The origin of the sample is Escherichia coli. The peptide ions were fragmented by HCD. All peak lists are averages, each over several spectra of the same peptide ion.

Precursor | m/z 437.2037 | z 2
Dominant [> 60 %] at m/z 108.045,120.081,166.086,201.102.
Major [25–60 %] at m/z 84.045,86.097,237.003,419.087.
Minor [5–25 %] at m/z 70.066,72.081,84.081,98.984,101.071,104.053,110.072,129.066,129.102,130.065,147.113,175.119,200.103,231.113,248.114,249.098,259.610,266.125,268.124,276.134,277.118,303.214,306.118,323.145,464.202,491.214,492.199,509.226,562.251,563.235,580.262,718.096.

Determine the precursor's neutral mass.
Multiplying (m/z − 1.00728) by 2 gives a neutral mass of 872.393 Da.

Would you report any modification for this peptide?
No, none to report.

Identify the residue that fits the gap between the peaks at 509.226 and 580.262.
Difference 71.036, in line with alanine (A) (residue mass 71.037).

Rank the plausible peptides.
  QHGWAQF (99%)

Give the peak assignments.
166.086 (y1) | 266.125 (b2) | 323.145 (b3) | 509.226 (b4) | 580.262 (b5) | 276.134 (y2-H2O) | 277.118 (y2-NH3) | 248.114 (b2-H2O) | 249.098 (b2-NH3) | 306.118 (b3-NH3) | 491.214 (b4-H2O) | 492.199 (b4-NH3) | 562.251 (b5-H2O) | 563.235 (b5-NH3) | 101.071 (a1) | 84.045 (imm Q-NH3) | 110.072 (imm H) | 120.081 (imm F)

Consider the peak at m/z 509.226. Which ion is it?
m/z 509.226 represents b4, namely the first 4 residues (QHGW), charge 1+.

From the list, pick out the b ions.
b2, b3, b4 and b5.

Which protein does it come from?
1-deoxyxylulose-5-phosphate synthase YajO (yajO, P77735), residues 173 to 179.